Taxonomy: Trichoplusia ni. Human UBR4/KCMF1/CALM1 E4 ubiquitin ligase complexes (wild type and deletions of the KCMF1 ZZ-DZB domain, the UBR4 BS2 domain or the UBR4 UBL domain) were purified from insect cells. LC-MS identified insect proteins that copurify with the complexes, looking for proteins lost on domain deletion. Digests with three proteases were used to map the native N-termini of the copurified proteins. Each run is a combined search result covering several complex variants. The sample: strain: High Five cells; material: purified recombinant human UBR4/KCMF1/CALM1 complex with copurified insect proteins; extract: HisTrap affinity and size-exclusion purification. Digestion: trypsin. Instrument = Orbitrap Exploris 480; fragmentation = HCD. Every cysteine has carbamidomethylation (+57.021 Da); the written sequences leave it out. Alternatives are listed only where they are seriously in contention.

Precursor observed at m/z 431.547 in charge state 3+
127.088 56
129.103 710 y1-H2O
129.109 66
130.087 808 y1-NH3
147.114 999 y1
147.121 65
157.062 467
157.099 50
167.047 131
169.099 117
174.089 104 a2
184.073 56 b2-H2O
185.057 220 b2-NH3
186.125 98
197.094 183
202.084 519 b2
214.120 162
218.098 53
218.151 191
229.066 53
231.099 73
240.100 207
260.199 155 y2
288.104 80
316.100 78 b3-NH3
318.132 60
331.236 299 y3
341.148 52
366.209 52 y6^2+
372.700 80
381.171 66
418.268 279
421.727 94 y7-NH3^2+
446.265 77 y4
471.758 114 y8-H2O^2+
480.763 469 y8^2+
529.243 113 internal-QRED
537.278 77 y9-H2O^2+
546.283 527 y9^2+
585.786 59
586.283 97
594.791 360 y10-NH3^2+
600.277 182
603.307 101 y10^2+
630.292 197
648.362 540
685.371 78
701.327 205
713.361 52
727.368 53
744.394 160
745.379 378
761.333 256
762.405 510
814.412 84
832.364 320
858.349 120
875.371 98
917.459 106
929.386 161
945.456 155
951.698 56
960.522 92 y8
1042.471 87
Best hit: SNMTQREDALK
Probability: 99%
Modifications: none; Chemical formula: C51H89N17O20S; Calculated mass: 1291.6190 Da; Bond coverage: 8 of 10; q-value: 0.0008; Source protein: Spectrin beta chain, non-erythrocytic 1 isoform X1 (LOC113507246, A0A7E5WZP3); Organism: Trichoplusia ni; Residues the ladder does not order: T4-Q5, R6-E7